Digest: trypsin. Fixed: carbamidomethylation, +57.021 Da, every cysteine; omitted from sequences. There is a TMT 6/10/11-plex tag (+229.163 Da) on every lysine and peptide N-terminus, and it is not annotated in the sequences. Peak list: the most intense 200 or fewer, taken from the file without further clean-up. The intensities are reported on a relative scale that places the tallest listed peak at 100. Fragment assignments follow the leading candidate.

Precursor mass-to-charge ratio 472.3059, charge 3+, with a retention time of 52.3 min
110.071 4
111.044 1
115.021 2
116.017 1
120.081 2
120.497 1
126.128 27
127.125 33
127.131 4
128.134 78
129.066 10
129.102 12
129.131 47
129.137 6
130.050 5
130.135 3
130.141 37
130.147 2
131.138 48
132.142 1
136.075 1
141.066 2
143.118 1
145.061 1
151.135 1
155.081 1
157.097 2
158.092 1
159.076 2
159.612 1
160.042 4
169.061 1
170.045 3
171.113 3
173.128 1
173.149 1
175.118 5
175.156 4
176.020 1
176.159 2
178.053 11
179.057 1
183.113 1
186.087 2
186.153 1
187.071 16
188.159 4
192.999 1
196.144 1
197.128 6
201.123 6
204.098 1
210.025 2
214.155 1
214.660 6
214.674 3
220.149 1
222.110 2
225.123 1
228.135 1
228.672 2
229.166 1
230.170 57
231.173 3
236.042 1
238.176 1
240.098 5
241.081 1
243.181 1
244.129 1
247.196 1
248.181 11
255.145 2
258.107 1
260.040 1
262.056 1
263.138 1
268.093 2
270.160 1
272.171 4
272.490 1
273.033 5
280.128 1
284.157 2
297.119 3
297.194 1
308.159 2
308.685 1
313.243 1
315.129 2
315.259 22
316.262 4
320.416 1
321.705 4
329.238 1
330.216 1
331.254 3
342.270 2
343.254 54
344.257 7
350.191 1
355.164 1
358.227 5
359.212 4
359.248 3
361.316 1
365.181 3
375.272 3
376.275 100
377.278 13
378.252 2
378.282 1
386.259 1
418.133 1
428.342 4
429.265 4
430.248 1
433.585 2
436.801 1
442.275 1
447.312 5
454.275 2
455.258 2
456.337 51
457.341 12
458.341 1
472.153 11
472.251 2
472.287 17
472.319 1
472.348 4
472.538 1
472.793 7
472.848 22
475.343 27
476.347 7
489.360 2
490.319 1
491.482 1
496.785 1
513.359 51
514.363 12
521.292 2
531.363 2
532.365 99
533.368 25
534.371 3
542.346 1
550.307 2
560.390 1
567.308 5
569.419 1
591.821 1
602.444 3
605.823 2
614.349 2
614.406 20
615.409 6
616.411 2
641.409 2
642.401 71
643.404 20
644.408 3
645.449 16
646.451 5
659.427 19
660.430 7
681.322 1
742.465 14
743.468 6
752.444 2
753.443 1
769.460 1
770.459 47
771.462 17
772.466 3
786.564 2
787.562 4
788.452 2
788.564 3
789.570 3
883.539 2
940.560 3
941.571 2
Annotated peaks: 376.275 (y1 +K), 475.343 (y2 +V), 238.176 (y2^2), 532.365 (y3 +G), 645.449 (y4 +L), 343.254 (b1 +I), 456.337 (b2 +I), 513.359 (b3 +G), 642.401 (b4 +E), 770.459 (b5 +Q), 883.539 (b6 +L), 940.560 (b7 +G), 359.248 (y1-NH3), 752.444 (b5-H2O), 315.259 (a1), 428.342 (a2), 614.406 (a4), 742.465 (a5), 129.102 (GV-CO internal), 143.118 (IG-CO internal), 157.097 (GV internal), 159.076 (GE-CO internal), 169.061 (GE-H2O internal), 171.113 (IG internal), 187.071 (GE internal), 240.098 (EQ-H2O internal), 258.107 (EQ internal), 297.119 (GEQ-H2O internal), 315.129 (GEQ internal), 230.170 (tag ion), 126.128 (reporter ion), 127.125 (reporter ion), 127.131 (reporter ion), 128.134 (reporter ion), 129.131 (reporter ion), 129.137 (reporter ion), 130.135 (reporter ion), 130.141 (reporter ion), 130.147 (reporter ion), 131.138 (reporter ion), 132.142 (reporter ion M+1), 231.173 (tag ion M+1), 316.262 (a1 M+1), 344.257 (b1 M+1), 377.278 (y1 M+1), 378.282 (y1 M+2), 457.341 (b2 M+1), 458.341 (b2 M+2), 476.347 (y2 M+1), 514.363 (b3 M+1), 533.368 (y3 M+1), 534.371 (y3 M+2), 615.409 (a4 M+1), 616.411 (a4 M+2), 643.404 (b4 M+1), 644.408 (b4 M+2), 646.451 (y4 M+1), 743.468 (a5 M+1), 753.443 (b5-H2O M+1), 771.462 (b5 M+1), 772.466 (b5 M+2), 941.571 (b7 M+1)
First choice: IIGEQLGVK
Probability correct: 99%
Modified residues: only the fixed ones | Theoretical neutral mass: 1413.8961 Da | Precursor mass error: -0.2 ppm | Bond coverage: 8 of 8 | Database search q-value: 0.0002 | Observed mass: 1413.896 Da